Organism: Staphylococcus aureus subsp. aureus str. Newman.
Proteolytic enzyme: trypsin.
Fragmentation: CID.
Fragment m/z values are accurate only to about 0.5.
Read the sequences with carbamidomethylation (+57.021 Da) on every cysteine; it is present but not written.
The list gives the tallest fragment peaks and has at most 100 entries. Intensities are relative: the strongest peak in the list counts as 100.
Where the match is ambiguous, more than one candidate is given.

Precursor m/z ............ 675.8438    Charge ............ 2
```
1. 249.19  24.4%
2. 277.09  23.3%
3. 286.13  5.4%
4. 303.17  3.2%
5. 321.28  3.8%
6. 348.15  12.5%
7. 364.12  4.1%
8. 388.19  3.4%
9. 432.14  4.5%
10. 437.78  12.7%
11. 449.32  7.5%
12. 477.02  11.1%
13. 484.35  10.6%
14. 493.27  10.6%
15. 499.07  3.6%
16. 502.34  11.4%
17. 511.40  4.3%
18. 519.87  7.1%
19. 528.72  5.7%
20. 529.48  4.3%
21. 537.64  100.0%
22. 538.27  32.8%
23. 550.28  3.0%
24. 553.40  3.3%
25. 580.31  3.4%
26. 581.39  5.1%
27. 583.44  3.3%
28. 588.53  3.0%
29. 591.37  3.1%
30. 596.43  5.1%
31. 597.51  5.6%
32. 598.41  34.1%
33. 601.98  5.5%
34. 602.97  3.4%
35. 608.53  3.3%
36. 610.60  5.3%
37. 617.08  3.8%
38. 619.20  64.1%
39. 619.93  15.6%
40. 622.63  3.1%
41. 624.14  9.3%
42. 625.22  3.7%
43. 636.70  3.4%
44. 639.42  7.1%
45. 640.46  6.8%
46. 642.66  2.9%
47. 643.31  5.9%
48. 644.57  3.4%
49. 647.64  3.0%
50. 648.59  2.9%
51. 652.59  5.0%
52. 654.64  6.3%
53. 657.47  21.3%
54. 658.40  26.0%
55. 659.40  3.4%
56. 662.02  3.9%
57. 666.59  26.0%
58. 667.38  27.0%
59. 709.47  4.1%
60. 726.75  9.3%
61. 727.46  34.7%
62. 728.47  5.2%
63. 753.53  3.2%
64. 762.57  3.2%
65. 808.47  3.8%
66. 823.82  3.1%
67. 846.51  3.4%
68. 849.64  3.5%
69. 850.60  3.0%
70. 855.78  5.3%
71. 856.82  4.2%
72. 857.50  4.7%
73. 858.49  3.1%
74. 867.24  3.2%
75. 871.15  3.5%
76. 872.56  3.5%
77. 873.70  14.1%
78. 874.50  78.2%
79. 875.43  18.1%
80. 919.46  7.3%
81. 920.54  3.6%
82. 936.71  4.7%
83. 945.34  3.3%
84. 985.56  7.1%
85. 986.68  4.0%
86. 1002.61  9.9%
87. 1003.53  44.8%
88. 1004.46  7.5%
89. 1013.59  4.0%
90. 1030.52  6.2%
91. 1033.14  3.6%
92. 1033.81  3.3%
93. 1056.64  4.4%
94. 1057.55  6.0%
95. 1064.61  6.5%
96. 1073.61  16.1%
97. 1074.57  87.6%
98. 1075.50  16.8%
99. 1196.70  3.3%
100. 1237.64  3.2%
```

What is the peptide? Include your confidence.
LYAEFENYK(+8.01)R(+10.01), 99%

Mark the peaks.
249.19 (a2) | 277.09 (b2) | 321.28 (y2) | 348.15 (b3) | 437.78 (y6++) | 449.32 (a4) | 484.35 (y3) | 493.27 (y7-H2O++) | 502.34 (y7++) | 537.64 (y8++) | 580.31 (y4-H2O) | 581.39 (y4-NH3) | 598.41 (y4) | 619.20 (y9++) | 709.47 (y5-H2O) | 727.46 (y5) | 728.47 (y5 isotope) | 753.53 (b6) | 857.50 (y6-NH3) | 858.49 (y6-NH3 isotope) | 874.50 (y6) | 875.43 (y6 isotope) | 985.56 (y7-H2O) | 986.68 (y7-H2O isotope) | 1003.53 (y7) | 1004.46 (y7 isotope) | 1030.52 (b8) | 1056.64 (y8-H2O) | 1057.55 (y8-NH3) | 1074.57 (y8) | 1075.50 (y8 isotope) | 1237.64 (y9)

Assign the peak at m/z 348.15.
The ion b3 gives the peak at m/z 348.15; it corresponds to the first 3 residues (LYA), charge 1+.

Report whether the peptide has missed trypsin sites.
None.

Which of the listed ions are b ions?
b2, b3, b6 and b8.